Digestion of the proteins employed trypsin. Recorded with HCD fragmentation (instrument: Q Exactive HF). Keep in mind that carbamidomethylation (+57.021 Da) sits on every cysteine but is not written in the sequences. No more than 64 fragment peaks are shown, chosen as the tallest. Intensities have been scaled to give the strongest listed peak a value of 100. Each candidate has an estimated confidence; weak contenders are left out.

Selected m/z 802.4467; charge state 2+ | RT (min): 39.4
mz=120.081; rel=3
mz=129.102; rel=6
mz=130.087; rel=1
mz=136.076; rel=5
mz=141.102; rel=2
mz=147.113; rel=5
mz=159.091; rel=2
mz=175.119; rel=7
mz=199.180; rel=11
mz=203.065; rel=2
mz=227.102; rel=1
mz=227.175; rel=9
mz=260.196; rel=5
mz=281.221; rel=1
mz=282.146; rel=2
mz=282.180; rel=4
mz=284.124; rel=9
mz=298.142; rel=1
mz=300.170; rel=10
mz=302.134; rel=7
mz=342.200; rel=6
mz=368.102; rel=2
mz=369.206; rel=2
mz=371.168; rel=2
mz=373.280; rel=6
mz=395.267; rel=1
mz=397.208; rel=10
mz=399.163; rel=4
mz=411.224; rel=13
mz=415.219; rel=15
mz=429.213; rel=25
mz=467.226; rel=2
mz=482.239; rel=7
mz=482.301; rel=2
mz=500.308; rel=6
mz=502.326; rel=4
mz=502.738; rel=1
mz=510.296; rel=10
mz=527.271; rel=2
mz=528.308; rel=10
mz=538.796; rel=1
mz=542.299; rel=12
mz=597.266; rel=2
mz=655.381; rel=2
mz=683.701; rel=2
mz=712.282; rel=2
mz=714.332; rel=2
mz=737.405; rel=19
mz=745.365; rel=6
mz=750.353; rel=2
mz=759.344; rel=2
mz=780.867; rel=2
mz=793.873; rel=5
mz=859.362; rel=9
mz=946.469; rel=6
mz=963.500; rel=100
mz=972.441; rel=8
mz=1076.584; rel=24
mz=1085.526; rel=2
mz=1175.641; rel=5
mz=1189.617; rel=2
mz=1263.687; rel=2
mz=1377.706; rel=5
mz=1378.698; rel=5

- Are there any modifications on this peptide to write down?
  Modifications to report: none.

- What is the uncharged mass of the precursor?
  1602.879 Da, where the mass equals 2 times (m/z − 1.00728).

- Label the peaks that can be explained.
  {"y1": 175.119, "y5": 527.271, "y7": 737.405, "y7²⁺": 369.206, "y9": 963.500, "y10": 1076.584, "y10²⁺": 538.796, "y13": 1377.706, "b2": 227.175, "b3": 342.200, "b5": 528.308, "y9-NH3": 946.469, "b4-H2O": 411.224, "b5-H2O": 510.296, "a2": 199.180, "a5": 500.308, "internal-DS": 203.065, "internal-PE": 227.102, "internal-DSV-H2O": 284.124, "internal-DSV": 302.134, "internal-EPLG": 397.208, "internal-IDSV": 415.219, "y13 M+1": 1378.698}

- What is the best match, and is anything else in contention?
  LIDSVIPEPLGSAHR
Est. probability: 99%